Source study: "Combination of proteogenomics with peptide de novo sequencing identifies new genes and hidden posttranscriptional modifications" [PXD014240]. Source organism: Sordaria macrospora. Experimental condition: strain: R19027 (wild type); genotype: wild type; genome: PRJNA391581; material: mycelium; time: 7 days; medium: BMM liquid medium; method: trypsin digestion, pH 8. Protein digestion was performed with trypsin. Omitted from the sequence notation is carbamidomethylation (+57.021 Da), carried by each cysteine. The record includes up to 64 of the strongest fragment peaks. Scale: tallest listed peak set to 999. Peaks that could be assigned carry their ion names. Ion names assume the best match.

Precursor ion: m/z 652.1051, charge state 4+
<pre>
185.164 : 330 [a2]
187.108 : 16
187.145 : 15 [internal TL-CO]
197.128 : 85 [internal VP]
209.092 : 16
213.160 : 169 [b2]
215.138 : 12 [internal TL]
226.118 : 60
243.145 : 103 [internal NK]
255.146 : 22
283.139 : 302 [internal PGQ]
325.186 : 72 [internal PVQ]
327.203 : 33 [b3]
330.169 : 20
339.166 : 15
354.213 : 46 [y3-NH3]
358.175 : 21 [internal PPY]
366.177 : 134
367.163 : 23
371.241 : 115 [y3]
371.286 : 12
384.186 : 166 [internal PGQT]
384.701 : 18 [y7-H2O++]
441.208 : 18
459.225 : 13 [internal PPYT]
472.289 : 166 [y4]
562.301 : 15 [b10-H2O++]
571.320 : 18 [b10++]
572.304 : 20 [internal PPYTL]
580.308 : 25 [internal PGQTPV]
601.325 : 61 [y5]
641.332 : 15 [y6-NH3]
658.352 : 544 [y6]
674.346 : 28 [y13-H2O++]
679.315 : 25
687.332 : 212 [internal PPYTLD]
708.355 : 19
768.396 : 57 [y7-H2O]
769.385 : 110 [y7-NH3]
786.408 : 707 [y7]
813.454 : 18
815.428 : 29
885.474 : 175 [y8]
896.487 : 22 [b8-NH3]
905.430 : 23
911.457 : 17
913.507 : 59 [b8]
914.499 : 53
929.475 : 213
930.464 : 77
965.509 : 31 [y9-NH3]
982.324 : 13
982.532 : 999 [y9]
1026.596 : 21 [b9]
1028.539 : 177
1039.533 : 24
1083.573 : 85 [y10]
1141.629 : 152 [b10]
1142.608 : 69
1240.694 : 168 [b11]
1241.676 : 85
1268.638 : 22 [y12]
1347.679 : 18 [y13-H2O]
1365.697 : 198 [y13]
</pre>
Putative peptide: LVNKPPYTLDVPGQTPVQGETPVR (prob. 0.99)
Elemental formula: C117H189N31O36; Theoretical neutral mass: 2604.3912 Da; Mass error: +0.1 ppm; Matched intensity: 82%; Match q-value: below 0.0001; Protein match: AMP-dependent synthetase/ligase domain-containing protein (SMACR_01764, A0A8S9A0U6); Protein positions: 12-35; Organism: Sordaria macrospora; Stretches of unproven order: L1-V2, K4-T8, G13-Q14, P22-R24